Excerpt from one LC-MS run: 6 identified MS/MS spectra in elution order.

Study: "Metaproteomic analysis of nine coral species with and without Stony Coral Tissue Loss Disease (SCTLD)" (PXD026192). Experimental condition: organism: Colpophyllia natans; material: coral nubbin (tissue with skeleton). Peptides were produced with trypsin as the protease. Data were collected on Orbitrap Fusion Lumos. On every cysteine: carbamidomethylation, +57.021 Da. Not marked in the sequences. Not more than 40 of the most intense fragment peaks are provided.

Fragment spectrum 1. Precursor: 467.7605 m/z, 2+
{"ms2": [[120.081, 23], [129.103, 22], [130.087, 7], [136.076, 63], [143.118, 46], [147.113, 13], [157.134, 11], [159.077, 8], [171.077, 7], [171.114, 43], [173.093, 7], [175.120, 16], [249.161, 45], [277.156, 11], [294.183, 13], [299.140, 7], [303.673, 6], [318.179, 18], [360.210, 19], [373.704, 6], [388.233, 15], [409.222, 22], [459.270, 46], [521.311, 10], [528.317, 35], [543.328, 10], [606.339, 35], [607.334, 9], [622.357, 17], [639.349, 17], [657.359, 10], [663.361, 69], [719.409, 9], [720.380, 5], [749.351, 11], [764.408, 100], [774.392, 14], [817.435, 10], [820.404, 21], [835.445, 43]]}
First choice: VATGFANVR (firm)
PTMs: none
Elemental formula: C41H67N13O12
Theoretical neutral mass: 933.5032 Da
Intensity explained: 55%
Peak assignments:
mz,ion
120.08,F immonium
143.12,a2
159.08,internal TG
171.11,b2
173.09,internal AT
175.12,y1
303.67,y5^2
373.70,y7-H2O^2
388.23,y3
409.22,y8-H2O^2
459.27,y4
606.34,y5
663.36,y6
764.41,y7
817.44,y8-H2O
835.45,y8

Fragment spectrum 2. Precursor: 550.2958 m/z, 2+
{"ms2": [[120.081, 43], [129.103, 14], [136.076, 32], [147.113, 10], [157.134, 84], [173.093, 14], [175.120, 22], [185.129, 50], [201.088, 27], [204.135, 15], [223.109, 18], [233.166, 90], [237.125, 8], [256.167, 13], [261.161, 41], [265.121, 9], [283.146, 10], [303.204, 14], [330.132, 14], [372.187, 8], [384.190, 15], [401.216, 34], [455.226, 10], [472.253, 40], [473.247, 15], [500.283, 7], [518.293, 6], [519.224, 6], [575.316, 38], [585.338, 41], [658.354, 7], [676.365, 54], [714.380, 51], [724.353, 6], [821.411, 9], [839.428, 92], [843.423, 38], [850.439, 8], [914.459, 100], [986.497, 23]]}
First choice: IFYTGGSAVGK (firm)
PTMs: none
Elemental formula: C51H78N12O15
Theoretical neutral mass: 1098.5710 Da
Intensity explained: 45%
Peak assignments:
mz,ion
120.08,F immonium
129.10,y1-H2O
136.08,Y immonium
147.11,y1
204.14,y2
233.17,a2
237.13,internal YT-CO
261.16,b2
265.12,internal YT
303.20,y3
500.28,y6-H2O
518.29,y6
575.32,y7
658.35,y8-H2O
676.37,y8
821.41,y9-H2O
839.43,y9
986.50,y10

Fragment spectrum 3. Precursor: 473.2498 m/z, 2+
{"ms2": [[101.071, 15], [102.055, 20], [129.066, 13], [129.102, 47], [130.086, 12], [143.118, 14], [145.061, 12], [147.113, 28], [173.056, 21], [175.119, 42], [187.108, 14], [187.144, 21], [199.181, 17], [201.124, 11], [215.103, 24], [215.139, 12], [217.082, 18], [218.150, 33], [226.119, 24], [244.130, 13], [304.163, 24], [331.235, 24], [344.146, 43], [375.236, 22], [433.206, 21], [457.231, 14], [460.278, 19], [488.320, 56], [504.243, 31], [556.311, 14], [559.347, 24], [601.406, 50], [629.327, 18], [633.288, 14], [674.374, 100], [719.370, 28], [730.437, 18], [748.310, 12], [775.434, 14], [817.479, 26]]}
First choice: DGVDVEIAK (firm)
PTMs: none
Elemental formula: C40H68N10O16
Theoretical neutral mass: 944.4815 Da
Intensity explained: 43%
Peak assignments:
mz,ion
102.06,E immonium
129.10,y1-H2O
130.09,y1-NH3
145.06,a2
147.11,y1
173.06,b2
201.12,y2-NH3
218.15,y2
244.13,a3
331.24,y3
344.15,internal DVE
457.23,internal DVEI
460.28,y4
559.35,y5
674.37,y6

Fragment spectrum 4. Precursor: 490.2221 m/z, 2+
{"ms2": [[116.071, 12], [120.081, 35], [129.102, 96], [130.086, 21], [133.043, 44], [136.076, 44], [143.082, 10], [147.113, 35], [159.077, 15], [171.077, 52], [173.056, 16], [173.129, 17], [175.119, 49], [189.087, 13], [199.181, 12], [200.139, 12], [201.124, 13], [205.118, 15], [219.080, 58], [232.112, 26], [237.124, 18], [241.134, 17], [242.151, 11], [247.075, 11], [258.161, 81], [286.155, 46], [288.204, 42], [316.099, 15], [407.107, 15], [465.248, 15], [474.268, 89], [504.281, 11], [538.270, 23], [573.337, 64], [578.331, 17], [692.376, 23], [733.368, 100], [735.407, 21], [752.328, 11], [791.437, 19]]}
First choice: DMCVGELR (firm)
PTMs: only the fixed ones
Elemental formula: C38H66N12O14S2
Theoretical neutral mass: 978.4263 Da
Intensity explained: 38%
Peak assignments:
mz,ion
133.04,C(cam) immonium
175.12,y1
219.08,a2
247.08,b2
288.20,y2
407.11,b3
474.27,y4
573.34,y5
733.37,y6

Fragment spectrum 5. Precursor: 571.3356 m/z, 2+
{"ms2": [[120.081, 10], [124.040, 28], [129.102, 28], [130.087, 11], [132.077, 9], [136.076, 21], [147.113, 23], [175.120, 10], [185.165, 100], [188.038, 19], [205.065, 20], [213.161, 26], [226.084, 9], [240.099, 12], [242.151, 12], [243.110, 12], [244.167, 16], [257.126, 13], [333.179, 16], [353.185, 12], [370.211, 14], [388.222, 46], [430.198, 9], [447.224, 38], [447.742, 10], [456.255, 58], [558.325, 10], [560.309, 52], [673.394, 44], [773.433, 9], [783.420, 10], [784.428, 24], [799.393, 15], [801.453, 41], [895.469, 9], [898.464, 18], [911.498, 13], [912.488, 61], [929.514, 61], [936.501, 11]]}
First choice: VIQQILNGEK (firm)
PTMs: none
Elemental formula: C50H88N14O16
Theoretical neutral mass: 1140.6503 Da
Intensity explained: 67%
Peak assignments:
mz,ion
129.10,y1-H2O
130.09,y1-NH3
147.11,y1
185.17,a2
213.16,b2
242.15,internal IQ
257.13,internal QQ
333.18,y3
370.21,internal IQQ
430.20,y4-NH3
447.22,y4
456.26,y8-H2O^2
560.31,y5
673.39,y6
784.43,y7-NH3
801.45,y7
911.50,y8-H2O
912.49,y8-NH3
929.51,y8

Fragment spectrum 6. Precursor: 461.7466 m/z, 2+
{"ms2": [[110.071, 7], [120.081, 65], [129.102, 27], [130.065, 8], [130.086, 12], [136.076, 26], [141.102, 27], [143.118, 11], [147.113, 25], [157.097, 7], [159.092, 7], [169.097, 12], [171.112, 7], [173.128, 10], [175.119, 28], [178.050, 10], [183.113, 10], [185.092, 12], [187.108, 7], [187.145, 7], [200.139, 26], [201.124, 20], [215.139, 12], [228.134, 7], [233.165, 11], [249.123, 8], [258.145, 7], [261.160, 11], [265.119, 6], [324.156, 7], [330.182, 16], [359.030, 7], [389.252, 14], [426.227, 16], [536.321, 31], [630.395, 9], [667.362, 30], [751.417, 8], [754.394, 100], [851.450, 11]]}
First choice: APSMFTIR (firm)
PTMs: none
Elemental formula: C41H67N11O11S
Theoretical neutral mass: 921.4742 Da
Intensity explained: 57%
Peak assignments:
mz,ion
120.08,F immonium
141.10,a2
157.10,internal PS-CO
169.10,b2
175.12,y1
185.09,internal PS
187.15,internal TI-CO
215.14,internal TI
228.13,a3
249.12,internal FT
389.25,y3
426.23,y7^2
536.32,y4
667.36,y5
754.39,y6
851.45,y7